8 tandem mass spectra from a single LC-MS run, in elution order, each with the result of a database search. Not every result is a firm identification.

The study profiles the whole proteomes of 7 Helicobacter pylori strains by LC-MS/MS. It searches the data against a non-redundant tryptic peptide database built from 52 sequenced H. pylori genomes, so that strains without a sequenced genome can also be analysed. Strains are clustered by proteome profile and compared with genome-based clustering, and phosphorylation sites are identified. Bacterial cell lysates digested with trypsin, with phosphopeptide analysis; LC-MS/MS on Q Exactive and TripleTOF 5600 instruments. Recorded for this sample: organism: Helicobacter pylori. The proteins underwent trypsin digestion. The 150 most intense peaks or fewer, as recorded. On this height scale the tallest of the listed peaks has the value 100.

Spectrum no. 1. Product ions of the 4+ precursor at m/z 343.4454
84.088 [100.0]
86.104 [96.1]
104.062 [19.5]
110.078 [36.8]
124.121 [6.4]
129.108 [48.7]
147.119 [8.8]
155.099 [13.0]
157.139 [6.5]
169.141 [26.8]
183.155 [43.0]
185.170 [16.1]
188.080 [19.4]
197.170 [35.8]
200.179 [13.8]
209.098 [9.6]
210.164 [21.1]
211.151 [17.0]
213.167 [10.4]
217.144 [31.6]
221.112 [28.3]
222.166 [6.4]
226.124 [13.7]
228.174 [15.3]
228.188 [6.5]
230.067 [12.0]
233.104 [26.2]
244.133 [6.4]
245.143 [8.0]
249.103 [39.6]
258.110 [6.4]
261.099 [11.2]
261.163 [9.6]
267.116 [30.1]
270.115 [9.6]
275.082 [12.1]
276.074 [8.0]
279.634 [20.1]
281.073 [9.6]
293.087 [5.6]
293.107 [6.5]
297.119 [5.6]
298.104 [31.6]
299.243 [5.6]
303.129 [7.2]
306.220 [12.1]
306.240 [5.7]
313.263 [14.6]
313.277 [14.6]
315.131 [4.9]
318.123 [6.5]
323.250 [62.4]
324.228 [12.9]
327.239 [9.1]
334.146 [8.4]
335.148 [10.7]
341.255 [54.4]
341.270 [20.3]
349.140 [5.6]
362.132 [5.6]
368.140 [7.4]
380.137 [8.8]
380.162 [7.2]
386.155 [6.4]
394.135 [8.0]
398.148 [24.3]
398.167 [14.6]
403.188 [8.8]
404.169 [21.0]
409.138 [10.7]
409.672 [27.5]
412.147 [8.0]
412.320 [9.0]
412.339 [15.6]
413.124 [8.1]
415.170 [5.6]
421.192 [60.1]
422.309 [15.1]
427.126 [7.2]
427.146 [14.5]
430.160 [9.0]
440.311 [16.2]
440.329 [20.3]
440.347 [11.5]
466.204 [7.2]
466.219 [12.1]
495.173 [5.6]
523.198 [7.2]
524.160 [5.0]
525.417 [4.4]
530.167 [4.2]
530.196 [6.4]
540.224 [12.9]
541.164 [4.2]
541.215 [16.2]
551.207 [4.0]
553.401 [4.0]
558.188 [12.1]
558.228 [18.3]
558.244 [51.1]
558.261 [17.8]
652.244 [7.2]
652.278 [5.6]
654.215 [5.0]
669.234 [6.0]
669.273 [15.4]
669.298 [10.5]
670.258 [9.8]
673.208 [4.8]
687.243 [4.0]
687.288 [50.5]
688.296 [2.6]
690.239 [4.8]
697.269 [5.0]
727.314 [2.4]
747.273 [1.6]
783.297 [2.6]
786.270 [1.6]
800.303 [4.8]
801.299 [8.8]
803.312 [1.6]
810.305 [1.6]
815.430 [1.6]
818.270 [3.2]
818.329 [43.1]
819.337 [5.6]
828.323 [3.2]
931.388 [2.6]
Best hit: KVIVIMEHC[Carbamidomethyl]NK (prob. 99%)
Precursor mass error: +22.9 ppm; Share of listed intensity explained: 31%; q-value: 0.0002
Ion assignments: a(2) (200.179) | b(2)-H2O (210.164) | b(2) (228.174) | y(2)-NH3 (244.133) | a(3) (313.263) | b(3)-H2O (323.250) | b(3)-NH3 (324.228) | y(5)-H2O(2+) (335.148) | b(3) (341.255) | MEH-H2O internal (380.137) | MEH internal (398.148) | y(6)(2+) (409.672) | y(3) (421.192) | b(4)-H2O (422.309) | b(4) (440.329) | y(7)(2+) (466.204) | a(5) (525.417) | y(4)-NH3 (541.215) | b(5) (553.401) | y(4) (558.244) | y(5)-H2O (669.273) | y(5)-NH3 (670.258) | y(5) (687.288) | y(5)+i (688.296) | y(6)-NH3 (801.299) | y(6) (818.329) | y(6)+i (819.337)

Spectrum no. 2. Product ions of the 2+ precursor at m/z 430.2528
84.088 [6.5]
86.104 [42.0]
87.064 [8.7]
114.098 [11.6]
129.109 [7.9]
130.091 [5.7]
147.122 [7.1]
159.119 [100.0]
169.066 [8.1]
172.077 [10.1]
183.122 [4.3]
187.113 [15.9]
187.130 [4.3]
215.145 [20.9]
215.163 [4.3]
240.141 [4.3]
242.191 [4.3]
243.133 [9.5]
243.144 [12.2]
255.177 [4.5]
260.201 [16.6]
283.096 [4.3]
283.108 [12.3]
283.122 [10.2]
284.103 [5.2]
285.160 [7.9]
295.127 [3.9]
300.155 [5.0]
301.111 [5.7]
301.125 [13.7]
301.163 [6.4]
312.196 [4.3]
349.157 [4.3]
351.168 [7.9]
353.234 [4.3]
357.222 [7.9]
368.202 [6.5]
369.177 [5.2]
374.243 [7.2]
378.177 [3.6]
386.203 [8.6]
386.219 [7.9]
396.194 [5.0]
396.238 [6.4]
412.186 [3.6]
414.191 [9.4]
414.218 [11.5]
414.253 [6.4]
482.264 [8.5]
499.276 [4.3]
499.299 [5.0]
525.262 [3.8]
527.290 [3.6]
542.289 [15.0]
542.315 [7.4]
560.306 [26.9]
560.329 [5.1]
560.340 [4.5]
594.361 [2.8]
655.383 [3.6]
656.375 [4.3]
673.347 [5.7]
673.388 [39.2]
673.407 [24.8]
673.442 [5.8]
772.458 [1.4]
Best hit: SVIEGNLK (prob. 99%)
Precursor mass error: +11.6 ppm; Share of listed intensity explained: 17%; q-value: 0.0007
Ion assignments: y(2) (260.201) | y(3) (374.243) | y(5)-H2O (542.289) | y(5) (560.306) | y(6)-H2O (655.383) | y(6)-NH3 (656.375) | y(6) (673.388) | y(7) (772.458)

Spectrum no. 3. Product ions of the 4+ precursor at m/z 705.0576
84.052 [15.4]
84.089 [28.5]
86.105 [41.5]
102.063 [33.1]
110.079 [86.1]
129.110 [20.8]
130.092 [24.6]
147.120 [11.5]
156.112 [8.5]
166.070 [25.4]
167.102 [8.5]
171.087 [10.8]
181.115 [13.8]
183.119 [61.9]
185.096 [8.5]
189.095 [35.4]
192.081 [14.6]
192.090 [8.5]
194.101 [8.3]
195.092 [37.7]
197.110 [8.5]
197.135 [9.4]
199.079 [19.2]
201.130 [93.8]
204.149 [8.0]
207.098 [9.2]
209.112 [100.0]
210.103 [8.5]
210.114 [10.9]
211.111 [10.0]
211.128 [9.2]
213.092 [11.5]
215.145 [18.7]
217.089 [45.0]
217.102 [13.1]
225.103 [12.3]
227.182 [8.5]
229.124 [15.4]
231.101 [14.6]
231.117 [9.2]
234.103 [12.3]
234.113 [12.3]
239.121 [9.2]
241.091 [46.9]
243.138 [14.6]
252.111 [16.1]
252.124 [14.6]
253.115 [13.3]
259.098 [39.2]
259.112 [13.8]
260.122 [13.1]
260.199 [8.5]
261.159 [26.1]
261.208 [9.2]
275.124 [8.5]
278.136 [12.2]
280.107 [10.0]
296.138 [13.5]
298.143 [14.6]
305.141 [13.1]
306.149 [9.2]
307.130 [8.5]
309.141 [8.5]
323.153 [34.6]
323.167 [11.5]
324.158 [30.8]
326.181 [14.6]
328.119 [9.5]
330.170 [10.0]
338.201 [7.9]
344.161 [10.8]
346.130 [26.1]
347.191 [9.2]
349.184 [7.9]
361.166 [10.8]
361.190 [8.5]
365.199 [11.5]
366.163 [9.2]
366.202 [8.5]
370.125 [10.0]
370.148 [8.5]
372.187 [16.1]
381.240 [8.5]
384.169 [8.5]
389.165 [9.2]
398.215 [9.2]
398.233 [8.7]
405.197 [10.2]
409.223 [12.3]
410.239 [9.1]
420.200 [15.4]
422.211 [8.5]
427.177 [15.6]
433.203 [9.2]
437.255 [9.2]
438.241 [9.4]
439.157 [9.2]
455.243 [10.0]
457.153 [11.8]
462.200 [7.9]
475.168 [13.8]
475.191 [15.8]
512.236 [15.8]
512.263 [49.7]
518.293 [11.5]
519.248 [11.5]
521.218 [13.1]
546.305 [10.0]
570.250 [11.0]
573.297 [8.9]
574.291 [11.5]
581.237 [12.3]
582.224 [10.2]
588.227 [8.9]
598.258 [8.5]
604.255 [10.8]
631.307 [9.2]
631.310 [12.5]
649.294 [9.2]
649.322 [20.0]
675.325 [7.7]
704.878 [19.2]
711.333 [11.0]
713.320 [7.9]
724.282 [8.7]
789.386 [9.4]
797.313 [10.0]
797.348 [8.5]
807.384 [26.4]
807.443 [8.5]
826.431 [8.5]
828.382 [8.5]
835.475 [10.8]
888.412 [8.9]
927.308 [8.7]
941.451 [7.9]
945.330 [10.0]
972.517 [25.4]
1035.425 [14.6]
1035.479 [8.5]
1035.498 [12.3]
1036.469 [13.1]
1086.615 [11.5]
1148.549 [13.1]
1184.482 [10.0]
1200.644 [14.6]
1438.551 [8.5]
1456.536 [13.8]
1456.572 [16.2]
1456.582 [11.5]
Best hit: EVSEEEILASHHSGGTGC[Carbamidomethyl]C[Carbamidomethyl]GAHGGHGGK (prob. 60%)
Ion assignments: b(2)-H2O (211.111) | b(2) (229.124) | y(3) (261.159) | b(3)-H2O (298.143) | y(4) (398.215) | b(4)-H2O (427.177) | y(5) (455.243) | y(6) (512.263) | y(7) (649.322) | y(17)(2+) (797.313) | y(16) (1456.582)

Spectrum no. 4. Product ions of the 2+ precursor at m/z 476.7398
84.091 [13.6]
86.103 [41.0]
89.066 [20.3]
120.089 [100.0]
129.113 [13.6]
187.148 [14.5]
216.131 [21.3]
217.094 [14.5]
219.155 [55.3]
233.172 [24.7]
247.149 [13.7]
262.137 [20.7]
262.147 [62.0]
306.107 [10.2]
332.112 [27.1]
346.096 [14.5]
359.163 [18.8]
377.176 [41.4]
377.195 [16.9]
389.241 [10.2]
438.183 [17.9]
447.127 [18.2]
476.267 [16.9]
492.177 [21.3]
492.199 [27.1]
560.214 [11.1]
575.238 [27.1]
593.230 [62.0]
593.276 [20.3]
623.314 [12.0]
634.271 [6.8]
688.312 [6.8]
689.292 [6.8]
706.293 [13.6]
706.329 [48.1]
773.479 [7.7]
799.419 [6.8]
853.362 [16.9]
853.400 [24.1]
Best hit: VFITDDDK (prob. 99%)
Precursor mass error: +10.6 ppm; Share of listed intensity explained: 35%; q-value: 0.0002
Ion assignments: b(2) (247.149) | y(2) (262.137) | TDD internal (332.112) | y(3)-H2O (359.163) | y(3) (377.176) | y(4) (492.199) | y(5)-H2O (575.238) | y(5) (593.230) | y(6)-H2O (688.312) | y(6)-NH3 (689.292) | y(6) (706.329) | y(7) (853.400)

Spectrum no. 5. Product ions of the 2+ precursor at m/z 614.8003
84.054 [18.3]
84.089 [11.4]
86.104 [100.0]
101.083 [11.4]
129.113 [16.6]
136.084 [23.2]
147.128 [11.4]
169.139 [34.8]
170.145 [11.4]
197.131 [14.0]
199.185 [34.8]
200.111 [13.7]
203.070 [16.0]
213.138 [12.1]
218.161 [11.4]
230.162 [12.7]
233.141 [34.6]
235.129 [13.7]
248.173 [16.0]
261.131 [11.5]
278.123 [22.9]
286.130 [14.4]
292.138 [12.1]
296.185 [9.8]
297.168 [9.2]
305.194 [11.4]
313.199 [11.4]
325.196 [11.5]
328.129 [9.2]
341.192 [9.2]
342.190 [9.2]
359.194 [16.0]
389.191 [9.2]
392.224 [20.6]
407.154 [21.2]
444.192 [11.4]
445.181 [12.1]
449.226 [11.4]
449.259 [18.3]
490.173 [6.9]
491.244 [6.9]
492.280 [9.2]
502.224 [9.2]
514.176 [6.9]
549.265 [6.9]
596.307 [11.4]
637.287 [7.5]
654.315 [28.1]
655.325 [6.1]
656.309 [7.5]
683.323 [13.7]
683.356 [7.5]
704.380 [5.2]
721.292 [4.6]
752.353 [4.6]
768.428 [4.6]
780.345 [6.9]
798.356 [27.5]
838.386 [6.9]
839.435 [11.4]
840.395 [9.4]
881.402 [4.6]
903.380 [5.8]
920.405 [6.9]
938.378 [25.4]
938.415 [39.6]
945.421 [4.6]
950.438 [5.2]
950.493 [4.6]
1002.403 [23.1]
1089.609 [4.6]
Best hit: IIGM[Oxidation]DSFGSSAK (prob. 90%)
Precursor mass error: +4.5 ppm; Share of listed intensity explained: 9%; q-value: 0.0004
Ion assignments: y(5) (449.226) | y(7) (683.323) | a(7) (752.353) | b(7) (780.345) | y(8) (798.356) | y(10) (1002.403)

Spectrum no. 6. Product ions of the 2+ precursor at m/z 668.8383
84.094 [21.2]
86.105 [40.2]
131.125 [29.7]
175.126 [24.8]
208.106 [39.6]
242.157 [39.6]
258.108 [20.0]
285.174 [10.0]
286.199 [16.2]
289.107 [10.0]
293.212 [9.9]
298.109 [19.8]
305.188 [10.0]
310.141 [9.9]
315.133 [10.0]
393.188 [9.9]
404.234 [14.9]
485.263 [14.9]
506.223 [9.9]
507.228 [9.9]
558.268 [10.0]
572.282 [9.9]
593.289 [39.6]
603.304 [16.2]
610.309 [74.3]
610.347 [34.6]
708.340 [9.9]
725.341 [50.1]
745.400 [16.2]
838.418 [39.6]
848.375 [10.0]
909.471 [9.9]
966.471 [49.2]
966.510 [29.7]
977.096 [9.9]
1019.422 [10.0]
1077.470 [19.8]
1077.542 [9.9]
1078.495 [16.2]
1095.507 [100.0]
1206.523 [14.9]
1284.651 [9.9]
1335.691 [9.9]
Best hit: LQEGAIDC[Carbamidomethyl]FKR (prob. 99%)
Precursor mass error: +1.1 ppm; Share of listed intensity explained: 41%; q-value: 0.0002
Ion assignments: EGA internal (258.108) | y(4)-NH3 (593.289) | y(4) (610.309) | y(5) (725.341) | y(6) (838.418) | y(7) (909.471) | y(8) (966.471) | y(9)-NH3 (1078.495) | y(9) (1095.507)

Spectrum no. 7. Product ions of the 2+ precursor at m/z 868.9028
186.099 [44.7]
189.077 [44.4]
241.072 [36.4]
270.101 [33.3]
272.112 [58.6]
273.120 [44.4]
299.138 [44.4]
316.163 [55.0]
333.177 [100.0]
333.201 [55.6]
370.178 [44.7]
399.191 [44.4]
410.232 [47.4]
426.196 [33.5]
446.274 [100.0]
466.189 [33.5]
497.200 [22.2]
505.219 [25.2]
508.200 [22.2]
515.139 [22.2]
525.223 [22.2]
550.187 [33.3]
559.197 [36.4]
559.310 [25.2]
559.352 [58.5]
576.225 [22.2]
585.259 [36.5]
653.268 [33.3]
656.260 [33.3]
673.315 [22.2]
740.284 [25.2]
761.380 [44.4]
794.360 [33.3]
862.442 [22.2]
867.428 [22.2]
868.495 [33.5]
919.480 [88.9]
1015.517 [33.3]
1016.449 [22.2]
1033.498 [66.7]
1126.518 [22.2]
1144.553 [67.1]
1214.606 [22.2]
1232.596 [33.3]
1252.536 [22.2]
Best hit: GMTTNAQNGTSDLLGEK (prob. 90%)
Precursor mass error: -7.8 ppm; Share of listed intensity explained: 27%; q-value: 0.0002
Ion assignments: y(3) (333.177) | y(5) (559.352) | y(8) (862.442) | y(9) (919.480) | y(10)-H2O (1015.517) | y(10) (1033.498) | y(11)-NH3 (1144.553) | y(12)-H2O (1214.606) | y(12) (1232.596)

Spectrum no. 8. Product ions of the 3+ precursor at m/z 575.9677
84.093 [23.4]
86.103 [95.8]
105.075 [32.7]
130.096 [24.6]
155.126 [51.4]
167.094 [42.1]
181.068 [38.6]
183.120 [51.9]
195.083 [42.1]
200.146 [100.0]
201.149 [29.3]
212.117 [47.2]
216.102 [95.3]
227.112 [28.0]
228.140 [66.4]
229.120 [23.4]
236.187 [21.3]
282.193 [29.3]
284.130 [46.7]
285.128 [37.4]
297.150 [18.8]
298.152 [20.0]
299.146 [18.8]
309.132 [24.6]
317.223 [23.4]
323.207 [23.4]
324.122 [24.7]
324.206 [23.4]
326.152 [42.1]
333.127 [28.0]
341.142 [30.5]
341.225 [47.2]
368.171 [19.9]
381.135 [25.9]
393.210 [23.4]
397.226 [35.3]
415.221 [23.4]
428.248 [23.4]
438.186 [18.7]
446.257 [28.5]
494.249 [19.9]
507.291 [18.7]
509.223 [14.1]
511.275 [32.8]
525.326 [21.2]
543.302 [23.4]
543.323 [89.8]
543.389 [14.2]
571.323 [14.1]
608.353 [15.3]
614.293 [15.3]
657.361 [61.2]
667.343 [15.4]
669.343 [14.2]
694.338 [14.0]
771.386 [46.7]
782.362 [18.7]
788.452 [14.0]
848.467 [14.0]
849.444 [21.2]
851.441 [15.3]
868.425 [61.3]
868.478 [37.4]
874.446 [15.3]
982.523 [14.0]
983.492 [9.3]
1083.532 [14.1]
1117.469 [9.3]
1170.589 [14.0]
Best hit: NLISQSTNPNNPEGLK (prob. 99%)
Precursor mass error: +6.9 ppm; Share of listed intensity explained: 16%; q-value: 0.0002
Ion assignments: y(3) (317.223) | b(3)-H2O (323.207) | b(4) (428.248) | y(4) (446.257) | y(5) (543.323) | y(6) (657.361) | y(7) (771.386) | y(8)-NH3 (851.441) | y(10) (1083.532) | y(11) (1170.589)